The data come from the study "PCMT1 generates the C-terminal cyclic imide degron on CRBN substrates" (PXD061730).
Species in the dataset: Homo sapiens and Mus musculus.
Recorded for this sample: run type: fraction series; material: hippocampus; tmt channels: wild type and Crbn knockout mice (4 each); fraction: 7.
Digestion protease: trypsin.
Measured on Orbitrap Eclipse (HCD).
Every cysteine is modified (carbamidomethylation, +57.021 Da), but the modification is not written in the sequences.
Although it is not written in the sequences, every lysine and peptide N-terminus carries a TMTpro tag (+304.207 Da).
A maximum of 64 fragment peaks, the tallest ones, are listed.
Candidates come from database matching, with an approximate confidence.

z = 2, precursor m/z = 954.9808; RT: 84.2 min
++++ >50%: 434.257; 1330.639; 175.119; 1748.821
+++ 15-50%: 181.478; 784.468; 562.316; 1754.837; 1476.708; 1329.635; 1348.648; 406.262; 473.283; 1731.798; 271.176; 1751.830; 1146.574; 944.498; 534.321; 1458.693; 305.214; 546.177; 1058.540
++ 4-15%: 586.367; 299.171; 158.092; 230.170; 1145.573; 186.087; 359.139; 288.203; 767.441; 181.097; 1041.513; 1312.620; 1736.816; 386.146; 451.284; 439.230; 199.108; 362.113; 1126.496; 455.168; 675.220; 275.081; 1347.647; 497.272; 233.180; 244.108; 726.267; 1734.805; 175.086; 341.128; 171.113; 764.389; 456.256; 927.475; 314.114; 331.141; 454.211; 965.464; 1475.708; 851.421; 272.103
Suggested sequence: EQW[Oxidation]SNCPTIGQIR, probability 0.90
Mods: oxidation on W3
Theoretical neutral mass: 1907.9484 Da
Taxon: Mus musculus
Ion assignments:
| m/z | ion |
|---|---|
| 158.092 | y1-NH3 |
| 171.113 | internal IG |
| 175.119 | y1 |
| 181.097 | internal PT-H2O |
| 186.087 | internal GQ |
| 199.108 | internal PT |
| 271.176 | y2-NH3 |
| 275.081 | internal NC |
| 288.203 | y2 |
| 299.171 | internal IGQ |
| 305.214 | intact tag |
| 331.141 | internal QW[Oxidation] |
| 341.128 | internal CPT-H2O |
| 359.139 | internal CPT |
| 362.113 | internal SNC |
| 406.262 | a1 |
| 434.257 | b1 |
| 456.256 | y4-NH3 |
| 473.283 | y4 |
| 497.272 | internal PTIGQ |
| 534.321 | a2 |
| 562.316 | b2 |
| 586.367 | y5 |
| 764.389 | b3 |
| 767.441 | y7-NH3 |
| 784.468 | y7 |
| 851.421 | b4 |
| 927.475 | y8-NH3 |
| 944.498 | y8 |
| 965.464 | b5 |
| 1041.513 | y9-NH3 |
| 1058.540 | y9 |
| 1145.573 | y10 |
| 1329.635 | y11-H2O |
| 1347.647 | y11 |
| 1475.708 | y12 |